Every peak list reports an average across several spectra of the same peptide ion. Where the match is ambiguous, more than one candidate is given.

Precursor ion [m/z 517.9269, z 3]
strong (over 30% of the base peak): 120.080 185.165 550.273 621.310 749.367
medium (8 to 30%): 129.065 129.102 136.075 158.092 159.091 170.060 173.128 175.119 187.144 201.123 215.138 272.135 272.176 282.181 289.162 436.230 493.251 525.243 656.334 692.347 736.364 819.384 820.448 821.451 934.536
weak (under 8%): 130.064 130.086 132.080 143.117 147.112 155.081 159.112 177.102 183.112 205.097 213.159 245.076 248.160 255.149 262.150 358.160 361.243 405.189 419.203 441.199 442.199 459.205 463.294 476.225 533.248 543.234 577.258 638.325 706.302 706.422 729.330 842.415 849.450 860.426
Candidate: ISVAGGGGGFGAAGGFGGR
Certainty: 99%
Elemental formula: C67H102N22O21 | Monoisotopic mass: 1550.7590 Da | Residues the ladder does not order: I1-S2, V3-G9
Matched peaks:
  175.119 y_1
  289.162 y_3
  436.230 y_4
  493.251 y_5
  550.273 y_6
  621.310 y_7
  692.347 y_8
  749.367 y_9
  201.123 b_2
  656.334 b_9
  860.426 b_11
  158.092 y_1-NH3
  272.135 y_3-NH3
  419.203 y_4-NH3
  476.225 y_5-NH3
  533.248 y_6-NH3
  183.112 b_2-H2O
  282.181 b_3-H2O
  638.325 b_9-H2O
  842.415 b_11-H2O
  173.128 a_2
  129.065 internal-AG
  177.102 internal-GF-CO
  205.097 internal-GF
  120.080 imm. F

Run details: Biological source: Homo sapiens. Fragmentation technique: HCD.